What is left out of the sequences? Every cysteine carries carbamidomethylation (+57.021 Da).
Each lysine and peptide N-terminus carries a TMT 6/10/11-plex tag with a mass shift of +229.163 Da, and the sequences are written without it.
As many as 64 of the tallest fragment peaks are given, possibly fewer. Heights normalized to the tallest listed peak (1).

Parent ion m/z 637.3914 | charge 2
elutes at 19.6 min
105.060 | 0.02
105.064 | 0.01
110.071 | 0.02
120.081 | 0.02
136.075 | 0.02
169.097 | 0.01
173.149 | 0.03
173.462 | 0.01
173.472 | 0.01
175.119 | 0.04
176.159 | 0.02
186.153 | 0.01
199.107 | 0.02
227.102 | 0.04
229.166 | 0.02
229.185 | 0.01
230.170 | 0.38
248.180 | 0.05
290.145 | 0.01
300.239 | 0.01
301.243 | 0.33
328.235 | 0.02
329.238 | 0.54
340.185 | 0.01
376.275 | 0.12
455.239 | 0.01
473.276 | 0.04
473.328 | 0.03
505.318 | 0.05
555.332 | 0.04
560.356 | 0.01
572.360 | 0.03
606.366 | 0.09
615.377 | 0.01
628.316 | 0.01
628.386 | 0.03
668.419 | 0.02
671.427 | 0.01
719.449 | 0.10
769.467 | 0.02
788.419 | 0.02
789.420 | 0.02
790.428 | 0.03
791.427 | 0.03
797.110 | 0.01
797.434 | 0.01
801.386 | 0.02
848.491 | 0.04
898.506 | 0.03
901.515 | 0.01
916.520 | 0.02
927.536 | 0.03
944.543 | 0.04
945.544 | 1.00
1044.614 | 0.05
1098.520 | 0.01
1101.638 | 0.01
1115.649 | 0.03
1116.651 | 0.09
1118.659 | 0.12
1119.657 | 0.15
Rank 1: VPELTEK
Confidence: 99%
Modified residues: only the fixed ones | Monoisotopic mass: 1272.7695 Da | Precursor error: -1.0 ppm | Observed mass: 1272.768 Da
Assigned peaks: {"945.544": "y6", "329.238": "b1", "230.170": "cleaved tag", "301.243": "a1", "376.275": "y1", "719.449": "y4", "606.366": "y3", "505.318": "y2", "848.491": "y5", "555.332": "b3", "473.276": "y6^2", "227.102": "int PE", "927.536": "y6-H2O", "898.506": "b6", "628.386": "p-H2O^2", "668.419": "b4", "769.467": "b5", "199.107": "int PE-CO", "340.185": "int PEL"}

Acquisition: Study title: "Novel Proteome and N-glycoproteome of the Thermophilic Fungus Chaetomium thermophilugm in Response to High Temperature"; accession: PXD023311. Material from Thermochaetoides thermophila was analysed. Sample details: strain: CGMCC 3.17990; material: mycelium; medium: CCM medium; time: 3 days growth; temperature: 30, 50 and 55 °C mixed in one TMT set; fraction: 16. The peptides come from proteins digested with trypsin. Mass spectrometer Q Exactive Plus, fragmentation HCD.